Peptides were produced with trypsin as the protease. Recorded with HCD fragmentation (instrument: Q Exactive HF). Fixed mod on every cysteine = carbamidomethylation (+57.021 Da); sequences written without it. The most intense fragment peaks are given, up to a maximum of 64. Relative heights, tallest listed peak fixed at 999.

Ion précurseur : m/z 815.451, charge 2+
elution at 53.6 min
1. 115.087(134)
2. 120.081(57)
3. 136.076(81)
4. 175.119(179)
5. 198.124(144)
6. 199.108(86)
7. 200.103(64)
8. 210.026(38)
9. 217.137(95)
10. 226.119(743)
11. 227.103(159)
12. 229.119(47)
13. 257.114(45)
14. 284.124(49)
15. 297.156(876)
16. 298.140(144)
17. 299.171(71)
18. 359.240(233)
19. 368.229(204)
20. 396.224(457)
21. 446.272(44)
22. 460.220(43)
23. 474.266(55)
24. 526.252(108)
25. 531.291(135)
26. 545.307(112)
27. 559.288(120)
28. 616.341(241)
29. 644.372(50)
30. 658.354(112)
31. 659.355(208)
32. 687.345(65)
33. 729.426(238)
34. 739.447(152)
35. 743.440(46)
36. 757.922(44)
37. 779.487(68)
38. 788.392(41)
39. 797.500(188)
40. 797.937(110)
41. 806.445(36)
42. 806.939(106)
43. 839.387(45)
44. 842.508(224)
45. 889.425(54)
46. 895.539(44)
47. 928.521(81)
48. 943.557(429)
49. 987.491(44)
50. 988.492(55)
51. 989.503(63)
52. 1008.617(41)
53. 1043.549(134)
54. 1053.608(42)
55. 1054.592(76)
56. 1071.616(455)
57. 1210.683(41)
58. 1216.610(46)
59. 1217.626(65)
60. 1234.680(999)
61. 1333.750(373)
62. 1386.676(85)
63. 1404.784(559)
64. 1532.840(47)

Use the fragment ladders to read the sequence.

Precursor m/z = 815.451, charge = 2+, neutral mass = 1628.887 Da.

Reading the y ions from the C-terminus, with water plus a proton (19.018) as the start:
y1 175.119: +156.101 = R
y3 359.240: +184.121 = possibly A + L/I
y4 474.266: +115.026 = D
y5 545.307: +71.041 = A
y6 616.341: +71.034 = A
y7 729.426: +113.085 = L/I
y8 842.508: +113.082 = L/I
y9 943.557: +101.049 = T
y10 1071.616: +128.059 = Q
y11 1234.680: +163.064 = Y
y12 1333.750: +99.070 = V
y13 1404.784: +71.034 = A
y14 1532.840: +128.056 = Q
Whole peptide (MH+) minus the last y ion: 97.05 = P

Beginning at a proton (1.007), read the b ions from the N-terminus:
b2 226.119: +225.112 = possibly P + Q
b3 297.156: +71.037 = A
b4 396.224: +99.068 = V
b5 559.288: +163.064 = Y
b6 687.345: +128.057 = Q
b7 788.392: +101.047 = T

These steps get as far as PQAVYQTLLAAD[184.121 Da]R, leaving the gaps open. Read L as L or I.

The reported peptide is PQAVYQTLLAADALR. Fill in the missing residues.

184.121 Da is AL, whose residues add up to 184.121.
Peptide mass: 1628.889 Da (calculated).

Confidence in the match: almost certain
Ions assigned:
| m/z | ion |
|---|---|
| 175.119 | y1 |
| 359.240 | y3 |
| 474.266 | y4 |
| 545.307 | y5 |
| 616.341 | y6 |
| 729.426 | y7 |
| 842.508 | y8 |
| 943.557 | y9 |
| 1071.616 | y10 |
| 1234.680 | y11 |
| 1333.750 | y12 |
| 1404.784 | y13 |
| 1532.840 | y14 |
| 226.119 | b2 |
| 297.156 | b3 |
| 396.224 | b4 |
| 559.288 | b5 |
| 687.345 | b6 |
| 788.392 | b7 |
| 1053.608 | y10-H2O |
| 1054.592 | y10-NH3 |
| 757.922 | y14-H2O++ |
| 198.124 | a2 |
| 368.229 | a4 |
| 531.291 | a5 |
| 659.355 | a6 |
| 806.445 | prec-H2O++ |
| 806.939 | prec-NH3++ |
| 200.103 | int. QA |
| 299.171 | int. QAV |
| 136.076 | Imm-Y |